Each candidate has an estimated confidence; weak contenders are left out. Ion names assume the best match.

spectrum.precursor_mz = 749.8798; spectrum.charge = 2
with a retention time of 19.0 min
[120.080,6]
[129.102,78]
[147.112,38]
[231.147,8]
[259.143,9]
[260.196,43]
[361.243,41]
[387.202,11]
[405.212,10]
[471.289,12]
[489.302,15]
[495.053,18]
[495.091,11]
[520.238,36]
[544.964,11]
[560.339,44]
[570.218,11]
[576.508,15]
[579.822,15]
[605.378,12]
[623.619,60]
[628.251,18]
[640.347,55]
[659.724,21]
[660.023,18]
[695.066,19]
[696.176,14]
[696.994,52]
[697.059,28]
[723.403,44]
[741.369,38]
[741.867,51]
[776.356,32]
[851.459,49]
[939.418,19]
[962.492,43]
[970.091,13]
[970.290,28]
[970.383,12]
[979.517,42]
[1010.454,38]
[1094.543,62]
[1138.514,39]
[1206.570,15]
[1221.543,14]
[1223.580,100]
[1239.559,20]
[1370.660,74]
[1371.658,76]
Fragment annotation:
  120.080 F immonium
  129.102 y1-H2O
  147.112 y1
  259.143 b2-NH3
  260.196 y2
  361.243 y3
  387.202 b3-H2O
  405.212 b3
  471.289 y4-H2O
  489.302 y4
  520.238 b4
  560.339 y5
  723.403 y6
  741.369 prec-NH3^2
  741.867 prec-NH3^2 M+1
  776.356 b6
  851.459 y7
  939.418 b7
  962.492 y8-NH3
  979.517 y8
  1010.454 b8
  1094.543 y9
  1138.514 b9
  1206.570 y10-NH3
  1221.543 b10-H2O
  1223.580 y10
  1239.559 b10
  1370.660 y11
  1371.658 y11 M+1
Candidate peptides:
- KFEDQQYAQTLK, very high, 99%
Monoisotopic mass: 1497.7464 Da
Precursor error: -0.9 ppm
Matched intensity: 71%
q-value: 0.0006
Observed mass: 1497.745 Da

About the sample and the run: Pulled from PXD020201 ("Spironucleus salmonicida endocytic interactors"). Sample: Spironucleus salmonicida. The study looks at the endocytic system of Giardia lamblia and related metamonads, including clathrin heavy chain (CHC) and light chain across lineages. For Spironucleus salmonicida, HA-tagged CHC interactors were identified by native (non-cross-linked) co-immunoprecipitation, with co-IPs from non-transgenic wild-type parasites as controls. Sample conditions: extract: native anti-HA co-immunoprecipitation eluate. Proteins were digested with trypsin. The mass spectrometer was Orbitrap Fusion Lumos.